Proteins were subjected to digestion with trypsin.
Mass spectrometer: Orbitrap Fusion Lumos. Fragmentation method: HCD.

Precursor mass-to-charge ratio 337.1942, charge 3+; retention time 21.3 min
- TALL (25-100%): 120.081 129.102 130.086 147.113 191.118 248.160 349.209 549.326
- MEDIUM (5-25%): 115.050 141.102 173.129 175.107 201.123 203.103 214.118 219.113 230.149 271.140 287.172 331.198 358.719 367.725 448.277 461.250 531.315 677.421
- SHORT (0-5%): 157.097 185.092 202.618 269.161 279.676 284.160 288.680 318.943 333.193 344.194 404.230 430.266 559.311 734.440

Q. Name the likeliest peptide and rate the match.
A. AFK(gg)TVTTK
Estimated confidence: confident, 99%

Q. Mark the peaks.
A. {"y1": 147.113, "y2": 248.160, "y3": 349.209, "y3(2+)": 175.107, "y4": 448.277, "y5": 549.326, "b2": 219.113, "b3": 461.250, "y1-H2O": 129.102, "y1-NH3": 130.086, "y2-H2O": 230.149, "y3-H2O": 331.198, "y4-H2O": 430.266, "y5-H2O": 531.315, "a2": 191.118, "TV-CO internal": 173.129, "TT-H2O internal": 185.092, "TV internal": 201.123, "TT internal": 203.103, "K(gg)T internal": 344.194, "imm F": 120.081}